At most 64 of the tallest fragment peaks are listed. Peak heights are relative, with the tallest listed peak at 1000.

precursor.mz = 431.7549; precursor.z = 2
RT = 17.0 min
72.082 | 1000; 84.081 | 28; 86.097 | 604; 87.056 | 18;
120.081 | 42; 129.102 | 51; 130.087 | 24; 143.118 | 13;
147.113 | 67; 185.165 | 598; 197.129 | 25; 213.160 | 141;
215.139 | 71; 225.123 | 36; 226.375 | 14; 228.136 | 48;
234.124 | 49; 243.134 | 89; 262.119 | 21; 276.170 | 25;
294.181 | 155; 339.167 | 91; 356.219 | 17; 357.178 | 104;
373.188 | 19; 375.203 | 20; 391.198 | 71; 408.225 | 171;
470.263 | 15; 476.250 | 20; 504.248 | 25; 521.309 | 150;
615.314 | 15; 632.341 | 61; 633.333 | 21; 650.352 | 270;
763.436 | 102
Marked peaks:
mz,ion
147.113,y1
294.181,y2
408.225,y3
521.309,y4
650.352,y5
763.436,y6
213.160,b2
129.102,y1-H2O
130.087,y1-NH3
276.170,y2-H2O
391.198,y3-NH3
632.341,y5-H2O
185.165,a2
215.139,internal LE-CO
225.123,internal LE-H2O
228.136,internal IN
234.124,internal NF-CO
243.134,internal LE
262.119,internal NF
339.167,internal EIN-H2O
356.219,internal LEI
357.178,internal EIN
375.203,internal INF
470.263,internal LEIN
504.248,internal EINF
72.082,imm V
84.081,imm K-NH3
86.097,imm L/I
87.056,imm N
120.081,imm F
Likeliest peptide: VLEINFK (very strong)
Modifications: none; Chemical formula: C41H67N9O11; Precursor mass error: -0.9 ppm; Matched intensity: 97%; Cleavages seen: 6 of 6; Observed mass: 861.495 Da; Order taken from the database: none

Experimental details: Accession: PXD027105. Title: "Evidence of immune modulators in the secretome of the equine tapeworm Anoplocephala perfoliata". Conditions of this sample: organism: Anoplocephala perfoliata; material: excretory-secretory products (culture supernatant of adult worms); medium: supplemented DMEM; time: 5 h in vitro maintenance. The peptides come from proteins digested with trypsin. Acquired on Q Exactive HF.